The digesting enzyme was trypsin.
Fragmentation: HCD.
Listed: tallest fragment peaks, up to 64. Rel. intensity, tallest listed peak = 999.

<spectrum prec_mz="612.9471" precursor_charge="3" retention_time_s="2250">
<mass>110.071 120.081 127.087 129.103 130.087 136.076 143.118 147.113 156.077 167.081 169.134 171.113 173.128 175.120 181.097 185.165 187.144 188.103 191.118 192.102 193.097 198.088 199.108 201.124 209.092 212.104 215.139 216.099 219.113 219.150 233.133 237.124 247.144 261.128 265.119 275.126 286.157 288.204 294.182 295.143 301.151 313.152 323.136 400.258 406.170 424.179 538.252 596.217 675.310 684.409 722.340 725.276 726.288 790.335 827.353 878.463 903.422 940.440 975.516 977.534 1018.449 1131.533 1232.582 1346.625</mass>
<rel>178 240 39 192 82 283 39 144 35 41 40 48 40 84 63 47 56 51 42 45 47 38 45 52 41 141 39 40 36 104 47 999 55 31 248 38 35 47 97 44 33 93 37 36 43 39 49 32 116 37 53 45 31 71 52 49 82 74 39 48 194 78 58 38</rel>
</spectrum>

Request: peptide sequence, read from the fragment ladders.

The precursor ion at m/z 612.9471 carries charge 3+, so its neutral mass is 1835.819 Da.

y ions in order from the C-terminus, measured from water plus a proton (19.018):
y1 147.113: +128.095 = K
y2 294.182: +147.069 = F
y4 538.252: +244.070 = a gap (could be D + E, or M(+15.99) + P, in either order)
y5 675.310: +137.058 = H
y6 790.335: +115.025 = D
y7 903.422: +113.087 = L/I
y8 1018.449: +115.027 = D
y9 1131.533: +113.084 = L/I
y10 1232.582: +101.049 = T
y11 1346.625: +114.043 = N
Remainder from the last y ion to MH+: 490.20 = an open gap

Putting the steps together: [gap 490.20]NTLDLDH[gap 244.070]FK. This is not a full sequence. L = Leu or Ile.

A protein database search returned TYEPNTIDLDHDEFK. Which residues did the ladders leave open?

Gap 490.20 -> TYEP (490.206)
Gap 244.070 -> DE (244.070)
Calculated mass 1835.821 Da; observed 1835.819 Da.

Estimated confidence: 0.99
Identified fragments: 110.071 -> H immonium, 120.081 -> F immonium, 129.103 -> y1-H2O, 130.087 -> y1-NH3, 136.076 -> Y immonium, 147.113 -> y1, 187.144 -> int TI-CO, 188.103 -> int NT-CO, 198.088 -> int NT-H2O, 212.104 -> int PN, 215.139 -> int TI, 216.099 -> int NT, 237.124 -> a2, 265.119 -> b2, 294.182 -> y2, 295.143 -> int PNT-H2O, 313.152 -> int PNT, 538.252 -> y4, 675.310 -> y5, 722.340 -> y12²⁺, 790.335 -> y6, 903.422 -> y7, 1018.449 -> y8, 1131.533 -> y9, 1232.582 -> y10, 1346.625 -> y11